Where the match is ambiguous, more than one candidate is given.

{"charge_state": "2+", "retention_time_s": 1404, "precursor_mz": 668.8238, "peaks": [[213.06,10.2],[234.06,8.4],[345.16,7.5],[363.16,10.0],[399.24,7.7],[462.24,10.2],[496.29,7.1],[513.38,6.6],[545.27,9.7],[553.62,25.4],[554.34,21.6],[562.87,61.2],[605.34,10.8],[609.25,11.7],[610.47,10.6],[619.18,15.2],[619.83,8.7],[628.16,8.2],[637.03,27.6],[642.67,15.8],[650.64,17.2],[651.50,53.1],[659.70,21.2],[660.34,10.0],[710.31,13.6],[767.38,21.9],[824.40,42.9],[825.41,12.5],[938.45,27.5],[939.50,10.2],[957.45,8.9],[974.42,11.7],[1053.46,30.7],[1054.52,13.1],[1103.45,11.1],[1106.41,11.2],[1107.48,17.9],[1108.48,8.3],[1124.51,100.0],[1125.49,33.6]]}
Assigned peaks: 234.06 (y2 +SK) | 363.16 (y3 +E) | 462.24 (y4 +V) | 609.25 (y5 +M(ox)) | 710.31 (y6 +T) | 767.38 (y7 +G) | 824.40 (y8 +G) | 938.45 (y9 +N) | 1053.46 (y10 +D) | 1124.51 (y11 +A) | 562.87 (y11++) | 213.06 (b2 +VI) | 399.24 (b4 +AD) | 513.38 (b5 +N) | 974.42 (b10) | 1103.45 (b11 +E) | 345.16 (y3-H2O) | 1107.48 (y11-NH3) | 496.29 (b5-NH3) | 957.45 (b10-NH3) | 659.70 (precursor-H2O++) | 825.41 (y8 iso1) | 939.50 (y9 iso1) | 1054.52 (y10 iso1) | 1108.48 (y11-NH3 iso1) | 1125.49 (y11 iso1)
Matches:
- VIADNGGTM(ox)VESK [0.99]
Formula: C54H93N15O22S | Calculated mass: 1335.6340 Da | Mass error: -0.7 ppm | Backbone bonds with an ion: 10 of 12 | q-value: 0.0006 | Neutral mass: 1335.633 Da | Residues whose order the peaks leave open: V1-I2, S12-K13

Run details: Proteolytic enzyme: trypsin. Spectra were acquired by CID fragmentation; the instrument was LTQ Orbitrap Velos. Expect fragment mass errors of up to 0.5 m/z.